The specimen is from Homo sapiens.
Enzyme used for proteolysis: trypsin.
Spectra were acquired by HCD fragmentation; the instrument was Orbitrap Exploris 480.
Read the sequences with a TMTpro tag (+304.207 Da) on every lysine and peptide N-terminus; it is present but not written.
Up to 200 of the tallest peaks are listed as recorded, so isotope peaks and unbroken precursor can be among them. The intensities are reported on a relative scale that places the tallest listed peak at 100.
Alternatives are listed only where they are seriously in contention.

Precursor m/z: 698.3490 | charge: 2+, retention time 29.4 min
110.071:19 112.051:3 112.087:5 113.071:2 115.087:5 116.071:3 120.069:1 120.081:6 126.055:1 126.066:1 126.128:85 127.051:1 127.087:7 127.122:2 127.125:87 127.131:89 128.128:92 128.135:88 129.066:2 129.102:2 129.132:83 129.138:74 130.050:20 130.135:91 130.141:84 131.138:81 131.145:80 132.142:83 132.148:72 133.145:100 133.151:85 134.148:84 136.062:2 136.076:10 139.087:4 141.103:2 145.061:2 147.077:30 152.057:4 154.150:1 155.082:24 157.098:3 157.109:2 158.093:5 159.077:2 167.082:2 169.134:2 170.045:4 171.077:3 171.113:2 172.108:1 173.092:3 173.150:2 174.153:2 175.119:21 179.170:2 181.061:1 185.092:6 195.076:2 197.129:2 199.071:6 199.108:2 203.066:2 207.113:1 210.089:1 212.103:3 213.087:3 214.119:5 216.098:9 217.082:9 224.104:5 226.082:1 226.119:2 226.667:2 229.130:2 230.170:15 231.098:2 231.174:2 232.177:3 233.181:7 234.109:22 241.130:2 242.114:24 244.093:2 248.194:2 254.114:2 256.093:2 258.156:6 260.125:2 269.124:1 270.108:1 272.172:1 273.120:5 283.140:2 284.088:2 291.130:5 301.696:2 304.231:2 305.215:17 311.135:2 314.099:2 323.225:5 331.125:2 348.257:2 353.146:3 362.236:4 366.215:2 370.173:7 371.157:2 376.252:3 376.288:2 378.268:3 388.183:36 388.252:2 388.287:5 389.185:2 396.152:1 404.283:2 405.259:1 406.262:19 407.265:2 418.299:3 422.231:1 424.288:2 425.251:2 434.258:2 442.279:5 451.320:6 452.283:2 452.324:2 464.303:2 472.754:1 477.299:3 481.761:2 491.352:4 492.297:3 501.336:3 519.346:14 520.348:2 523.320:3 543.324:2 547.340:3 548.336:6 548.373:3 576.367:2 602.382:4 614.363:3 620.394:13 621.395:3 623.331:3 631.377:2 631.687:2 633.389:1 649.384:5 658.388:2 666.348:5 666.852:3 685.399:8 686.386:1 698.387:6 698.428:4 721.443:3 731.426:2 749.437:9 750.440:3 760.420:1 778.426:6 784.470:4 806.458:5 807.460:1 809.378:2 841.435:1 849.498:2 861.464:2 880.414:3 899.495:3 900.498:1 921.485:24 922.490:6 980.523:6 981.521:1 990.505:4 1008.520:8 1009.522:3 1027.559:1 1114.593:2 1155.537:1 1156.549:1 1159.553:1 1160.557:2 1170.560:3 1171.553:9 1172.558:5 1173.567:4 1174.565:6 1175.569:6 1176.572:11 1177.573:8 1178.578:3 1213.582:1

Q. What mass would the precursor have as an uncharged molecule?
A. First m/z − 1.00728, then × 2: 1394.683 Da.

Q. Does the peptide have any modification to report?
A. Nope.

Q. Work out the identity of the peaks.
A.
133.145	reporter
128.128	reporter
130.135	reporter
127.131	reporter
128.135	reporter
127.125	reporter
126.128	reporter
133.151	reporter
130.141	reporter
134.148	reporter
129.132	reporter
132.142	reporter
131.138	reporter
131.145	reporter
129.138	reporter
132.148	reporter
388.183	y4
147.077	y1
242.114	int(SPG)
921.485	b6
234.109	y2
406.262	b1
305.215	intact tag
519.346	b2
620.394	b3
217.082	y2-NH3
216.098	y2-H2O
749.437	b4
1008.520	b7
370.173	y4-H2O
922.490	b6 isotope
980.523	a7
291.130	y3
806.458	b5
273.120	y3-H2O
224.104	int(SPG-H2O)
602.382	b3-H2O
990.505	b7-H2O
491.352	a2
1009.522	b7 isotope
621.395	b3 isotope
721.443	a4
378.268	a1
750.440	b4 isotope
501.336	b2-H2O
389.185	y4 isotope
520.348	b2 isotope
129.066	y1-H2O
731.426	b4-H2O
371.157	y4-NH3
127.122	reporter
407.265	b1 isotope
807.460	b5 isotope
981.521	a7 isotope

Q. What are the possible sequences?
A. TLTEGDSPGSQ 99%

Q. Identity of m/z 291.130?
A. The m/z 291.130 peak is y3, meaning the last 3 residues (GSQ), charge 1+.

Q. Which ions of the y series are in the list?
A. y1, y2, y3 and y4.

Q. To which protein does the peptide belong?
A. Transmembrane ascorbate-dependent reductase CYB561 (CYB561, P49447), residues 241 to 251.